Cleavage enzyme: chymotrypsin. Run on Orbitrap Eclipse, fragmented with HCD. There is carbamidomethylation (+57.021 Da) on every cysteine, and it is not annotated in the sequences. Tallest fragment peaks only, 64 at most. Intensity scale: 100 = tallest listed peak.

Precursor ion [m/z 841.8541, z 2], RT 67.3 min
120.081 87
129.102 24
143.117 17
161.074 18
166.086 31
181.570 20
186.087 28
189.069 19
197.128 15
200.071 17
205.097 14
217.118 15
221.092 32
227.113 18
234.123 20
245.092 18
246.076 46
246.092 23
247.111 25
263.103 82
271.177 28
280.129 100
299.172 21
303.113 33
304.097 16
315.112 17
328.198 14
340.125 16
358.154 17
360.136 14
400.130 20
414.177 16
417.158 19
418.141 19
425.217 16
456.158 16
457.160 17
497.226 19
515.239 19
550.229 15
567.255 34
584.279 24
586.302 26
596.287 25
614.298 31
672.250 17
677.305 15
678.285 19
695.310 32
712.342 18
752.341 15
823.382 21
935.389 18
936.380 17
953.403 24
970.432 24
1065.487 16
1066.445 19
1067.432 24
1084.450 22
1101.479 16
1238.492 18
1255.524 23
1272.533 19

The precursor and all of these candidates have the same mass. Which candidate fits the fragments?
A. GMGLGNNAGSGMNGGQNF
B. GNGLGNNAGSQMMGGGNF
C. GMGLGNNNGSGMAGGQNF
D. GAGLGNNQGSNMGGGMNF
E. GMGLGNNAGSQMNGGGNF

GAGLGNNQGSNMGGGMNF, candidate D. b and y ions with a match: 4 for A, 4 for B, 4 for C, 9 for D and 4 for E.

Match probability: 99%
Peak labels: 166.086 is y_1 | 280.129 is y_2 | 186.087 is b_3 | 299.172 is b_4 | 584.279 is b_7 | 712.342 is b_8 | 970.432 is b_11 | 1101.479 is b_12 | 1272.533 is b_15 | 263.103 is y_2-NH3 | 567.255 is b_7-NH3 | 695.310 is b_8-NH3 | 953.403 is b_11-NH3 | 1084.450 is b_12-NH3 | 1255.524 is b_15-NH3 | 271.177 is a_4 | 246.092 is internal MGG | 303.113 is internal NMG | 360.136 is internal NMGG | 120.081 is imm. F